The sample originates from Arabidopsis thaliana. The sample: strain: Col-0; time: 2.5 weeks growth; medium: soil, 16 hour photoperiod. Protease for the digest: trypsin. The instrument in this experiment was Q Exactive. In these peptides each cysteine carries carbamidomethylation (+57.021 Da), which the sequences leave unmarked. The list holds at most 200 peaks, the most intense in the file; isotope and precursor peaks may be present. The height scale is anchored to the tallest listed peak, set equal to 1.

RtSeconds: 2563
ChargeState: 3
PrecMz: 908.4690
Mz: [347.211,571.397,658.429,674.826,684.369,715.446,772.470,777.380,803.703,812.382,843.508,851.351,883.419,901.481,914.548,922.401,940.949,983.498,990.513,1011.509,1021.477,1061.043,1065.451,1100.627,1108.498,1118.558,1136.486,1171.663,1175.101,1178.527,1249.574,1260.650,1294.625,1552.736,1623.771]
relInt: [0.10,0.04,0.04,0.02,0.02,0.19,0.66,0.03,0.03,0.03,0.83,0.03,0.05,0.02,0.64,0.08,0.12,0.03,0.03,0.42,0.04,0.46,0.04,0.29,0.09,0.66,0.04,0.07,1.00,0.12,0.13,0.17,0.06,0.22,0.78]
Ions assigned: y5 at 571.40 | y6 at 658.43 | y7 at 715.45 | y8 at 772.47 | y9 at 843.51 | y10 at 914.55 | y11 at 1100.63 | y12 at 1171.66 | y19^2 at 1011.51 | y20^2 at 1061.04 | y21^2 at 1118.56 | y22^2 at 1175.10 | b14 at 1552.74 | b15 at 1623.77 | b15^2 at 812.38 | b17^2 at 940.95 | b7-H2O at 684.37
Hits:
* GFGILDVGYRSEEEAWAAGGSGILLR: near certain
Molecular formula: C122H187N33O38
Monoisotopic mass: 2722.3715 Da
Matched intensity: 85%
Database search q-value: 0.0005
Neutral mass: 2722.385 Da